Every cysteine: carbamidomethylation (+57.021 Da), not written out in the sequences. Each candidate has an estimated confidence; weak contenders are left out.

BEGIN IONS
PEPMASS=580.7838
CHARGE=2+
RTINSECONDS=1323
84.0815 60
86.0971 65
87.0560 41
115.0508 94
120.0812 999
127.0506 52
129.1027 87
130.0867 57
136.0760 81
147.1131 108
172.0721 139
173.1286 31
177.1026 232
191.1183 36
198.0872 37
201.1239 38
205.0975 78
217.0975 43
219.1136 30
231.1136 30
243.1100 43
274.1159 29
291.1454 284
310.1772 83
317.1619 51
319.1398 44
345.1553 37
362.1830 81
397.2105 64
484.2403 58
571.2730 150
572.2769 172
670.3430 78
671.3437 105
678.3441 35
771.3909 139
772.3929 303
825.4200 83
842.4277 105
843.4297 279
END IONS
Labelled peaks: 147.1131 is y1, 310.1772 is y2, 397.2105 is y3, 484.2403 is y4, 571.2730 is y5, 670.3430 is y6, 771.3909 is y7, 842.4277 is y8, 115.0508 is b2, 172.0721 is b3, 319.1398 is b4, 129.1027 is y1-18, 130.0867 is y1-17, 87.0560 is a2, 291.1454 is a4, 572.2769 is precursor-17^2, 173.1286 is TV-28 internal, 177.1026 is GF-28 internal, 191.1183 is FA-28 internal, 201.1239 is TV internal, 205.0975 is GF internal, 219.1136 is FA internal, 84.0815 is K-17 immonium, 120.0812 is F immonium, 136.0760 is Y immonium
Leading candidate: GGGFATVSSSYK, 0.99
Elemental formula: C51H77N13O18
Calculated monoisotopic mass: 1159.5510 Da
Intensity explained: 72%
Bond coverage: 10 of 11
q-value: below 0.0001
Observed mass: 1159.553 Da
Order taken from the database: none

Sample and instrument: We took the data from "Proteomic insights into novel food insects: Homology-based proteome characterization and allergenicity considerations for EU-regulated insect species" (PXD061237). The sample: material: dried whole insect powder. Protease: trypsin. MS/MS acquired on Q Exactive HF.